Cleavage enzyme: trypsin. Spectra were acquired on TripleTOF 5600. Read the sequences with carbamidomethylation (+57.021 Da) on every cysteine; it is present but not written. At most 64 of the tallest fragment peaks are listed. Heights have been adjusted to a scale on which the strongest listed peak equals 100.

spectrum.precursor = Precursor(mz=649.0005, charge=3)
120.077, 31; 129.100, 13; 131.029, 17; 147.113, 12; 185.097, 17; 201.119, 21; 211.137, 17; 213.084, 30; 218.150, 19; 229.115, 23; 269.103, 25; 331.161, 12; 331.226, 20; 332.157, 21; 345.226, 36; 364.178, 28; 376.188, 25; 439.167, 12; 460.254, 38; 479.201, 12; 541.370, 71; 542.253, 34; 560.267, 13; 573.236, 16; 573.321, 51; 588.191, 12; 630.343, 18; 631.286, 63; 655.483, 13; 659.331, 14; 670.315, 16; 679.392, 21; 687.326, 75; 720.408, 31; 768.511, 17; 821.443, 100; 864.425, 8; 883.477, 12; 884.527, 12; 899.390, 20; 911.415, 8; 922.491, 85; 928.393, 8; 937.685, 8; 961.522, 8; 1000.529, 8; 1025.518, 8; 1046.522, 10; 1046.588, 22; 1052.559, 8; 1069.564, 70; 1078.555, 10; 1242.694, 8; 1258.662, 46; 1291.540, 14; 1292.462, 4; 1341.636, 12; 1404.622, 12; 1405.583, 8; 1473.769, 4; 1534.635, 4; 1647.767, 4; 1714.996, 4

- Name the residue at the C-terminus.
  Lysine, K.

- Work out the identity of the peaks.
  147.113 is y1 | 218.150 is y2 | 269.103 is b2 | 364.178 is b3-H2O | 541.370 is y5 | 659.331 is a6 | 687.326 is b6 | 864.425 is b15++ | 1046.588 is y9 | 1258.662 is y11 | 1291.540 is b11 | 1404.622 is b12

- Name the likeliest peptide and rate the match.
  HMLSFAPDYDNLPLIAK (99%)